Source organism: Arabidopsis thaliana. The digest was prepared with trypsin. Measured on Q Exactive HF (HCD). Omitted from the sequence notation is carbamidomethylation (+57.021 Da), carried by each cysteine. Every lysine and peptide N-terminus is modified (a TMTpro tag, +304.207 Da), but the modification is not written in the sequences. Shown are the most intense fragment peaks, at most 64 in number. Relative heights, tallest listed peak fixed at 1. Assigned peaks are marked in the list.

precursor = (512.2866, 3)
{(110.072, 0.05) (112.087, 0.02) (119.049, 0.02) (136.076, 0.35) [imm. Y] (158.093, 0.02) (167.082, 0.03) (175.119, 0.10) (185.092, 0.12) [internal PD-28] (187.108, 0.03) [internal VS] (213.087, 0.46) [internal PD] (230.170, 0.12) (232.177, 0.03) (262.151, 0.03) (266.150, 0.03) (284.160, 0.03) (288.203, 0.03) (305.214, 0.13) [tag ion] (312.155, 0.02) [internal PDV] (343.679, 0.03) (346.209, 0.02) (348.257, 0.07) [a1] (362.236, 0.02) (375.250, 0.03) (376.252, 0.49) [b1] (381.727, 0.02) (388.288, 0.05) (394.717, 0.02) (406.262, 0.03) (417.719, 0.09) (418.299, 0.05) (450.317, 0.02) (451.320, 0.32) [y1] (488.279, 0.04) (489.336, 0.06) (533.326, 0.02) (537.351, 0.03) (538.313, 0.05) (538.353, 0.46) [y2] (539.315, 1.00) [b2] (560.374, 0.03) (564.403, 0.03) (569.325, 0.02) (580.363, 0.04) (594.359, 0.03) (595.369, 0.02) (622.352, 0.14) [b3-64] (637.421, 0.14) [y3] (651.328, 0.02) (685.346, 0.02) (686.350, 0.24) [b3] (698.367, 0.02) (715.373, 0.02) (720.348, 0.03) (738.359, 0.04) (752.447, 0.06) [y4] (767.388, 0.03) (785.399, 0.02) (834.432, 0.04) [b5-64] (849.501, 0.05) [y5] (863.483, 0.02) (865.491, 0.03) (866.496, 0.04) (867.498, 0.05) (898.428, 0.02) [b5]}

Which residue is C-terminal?
K (lysine).

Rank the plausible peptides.
1) AYM[Oxidation]PDVSK (99%)

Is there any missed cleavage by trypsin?
None.